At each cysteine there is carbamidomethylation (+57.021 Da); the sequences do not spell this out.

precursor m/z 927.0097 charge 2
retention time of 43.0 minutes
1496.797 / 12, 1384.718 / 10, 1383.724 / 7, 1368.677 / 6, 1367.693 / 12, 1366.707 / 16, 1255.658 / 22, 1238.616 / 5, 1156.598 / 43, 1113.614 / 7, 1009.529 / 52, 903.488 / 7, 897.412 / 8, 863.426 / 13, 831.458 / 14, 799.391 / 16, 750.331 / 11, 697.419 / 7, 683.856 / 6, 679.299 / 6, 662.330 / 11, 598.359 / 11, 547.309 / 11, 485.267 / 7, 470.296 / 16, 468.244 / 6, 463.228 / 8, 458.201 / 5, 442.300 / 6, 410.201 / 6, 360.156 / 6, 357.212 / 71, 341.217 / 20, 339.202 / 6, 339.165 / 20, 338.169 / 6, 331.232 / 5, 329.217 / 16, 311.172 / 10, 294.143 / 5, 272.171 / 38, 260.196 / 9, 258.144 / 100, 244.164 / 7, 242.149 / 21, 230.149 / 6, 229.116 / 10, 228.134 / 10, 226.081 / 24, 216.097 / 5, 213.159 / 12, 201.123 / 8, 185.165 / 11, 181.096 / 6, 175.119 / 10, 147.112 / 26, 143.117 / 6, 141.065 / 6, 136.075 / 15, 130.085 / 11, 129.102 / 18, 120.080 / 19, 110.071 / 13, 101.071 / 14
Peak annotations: 147.112 is y1, 260.196 is y2, 331.232 is y3, 547.309 is y5, 662.330 is y6, 799.391 is y7, 1009.529 is y9, 1156.598 is y10, 1255.658 is y11, 1383.724 is y12, 1496.797 is y13, 258.144 is b3, 357.212 is b4, 470.296 is b5, 598.359 is b6, 697.419 is b7, 129.102 is y1-18, 130.085 is y1-17, 1366.707 is y12-17, 683.856 is y12-17^2+, 339.202 is b4-18, 230.149 is a3, 329.217 is a4, 442.300 is a5, 185.165 is internal IV-28, 213.159 is internal IV, 228.134 is internal QV, 242.149 is internal IQ, 341.217 is internal VIQ, 463.228 is internal PLHD, 679.299 is internal PLHDSE, 101.071 is immonium Q, 110.071 is immonium H, 120.080 is immonium F, 1384.718 is y12 isotope
Candidates:
1. SGIVIQVFPLHDSEALK	0.99
Modified residues: none
Molecular formula: C85H137N21O25
Monoisotopic mass: 1852.0094 Da
Precursor mass error: -2.5 ppm
Protein's organism: Homo sapiens

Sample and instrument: The material is from Homo sapiens. Experimental condition: run type: fraction series; strain: HCCLM3; material: cells; health: hepatocellular carcinoma; method: Q Exactive, data-dependent LC-MS/MS. Fragmentation used: HCD.